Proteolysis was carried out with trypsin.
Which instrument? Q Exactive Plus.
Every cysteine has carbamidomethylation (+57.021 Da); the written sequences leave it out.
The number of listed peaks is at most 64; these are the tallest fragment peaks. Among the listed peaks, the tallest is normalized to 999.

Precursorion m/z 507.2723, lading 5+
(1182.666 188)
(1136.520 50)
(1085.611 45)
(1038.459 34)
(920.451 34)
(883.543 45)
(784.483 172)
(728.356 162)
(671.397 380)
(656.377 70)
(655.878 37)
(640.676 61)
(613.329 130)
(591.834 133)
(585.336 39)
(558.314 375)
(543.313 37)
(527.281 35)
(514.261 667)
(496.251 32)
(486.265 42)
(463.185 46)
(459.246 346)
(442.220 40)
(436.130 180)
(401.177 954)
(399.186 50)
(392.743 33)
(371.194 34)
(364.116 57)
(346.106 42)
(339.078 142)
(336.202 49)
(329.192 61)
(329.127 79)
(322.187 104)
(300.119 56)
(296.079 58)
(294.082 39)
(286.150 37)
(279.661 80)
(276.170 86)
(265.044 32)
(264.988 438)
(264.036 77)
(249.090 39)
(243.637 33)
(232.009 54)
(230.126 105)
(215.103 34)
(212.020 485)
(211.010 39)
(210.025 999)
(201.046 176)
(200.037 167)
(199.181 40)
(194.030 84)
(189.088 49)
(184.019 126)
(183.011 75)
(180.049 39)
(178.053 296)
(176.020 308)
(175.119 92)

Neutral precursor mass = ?
2531.325 Da; that is (m/z − 1.00728) times 5.

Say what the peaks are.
[(175.12, "y1"), (322.19, "y2"), (459.25, "y3"), (230.13, "y3++"), (558.31, "y4"), (279.66, "y4++"), (671.40, "y5"), (336.20, "y5++"), (784.48, "y6"), (392.74, "y6++"), (883.54, "y7"), (1085.61, "y9"), (543.31, "y9++"), (1182.67, "y10"), (591.83, "y10++"), (655.88, "y11++"), (640.68, "y16+++"), (286.15, "b2"), (401.18, "b3"), (514.26, "b4"), (613.33, "b5"), (728.36, "b6"), (442.22, "y3-NH3"), (496.25, "b4-H2O"), (486.27, "a4"), (585.34, "a5"), (215.10, "internal-VD"), (249.09, "internal-TM[+15.9949]"), (276.17, "internal-FK"), (300.12, "internal-PSD"), (346.11, "internal-DTM[+15.9949]-H2O"), (364.12, "internal-DTM[+15.9949]"), (399.19, "internal-PSDV"), (463.19, "internal-VDTM[+15.9949]")]

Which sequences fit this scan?
REDIVDTM[+15.9949]VFKPSDVLLVHFR (confidence 99%)

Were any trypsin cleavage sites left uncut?
After R1; 1 in total.

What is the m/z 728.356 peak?
m/z 728.356 represents b6, namely the first 6 residues (REDIVD), charge 1+.

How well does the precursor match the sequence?
m/z calculated: 507.2714. Resulting error: +1.8 ppm.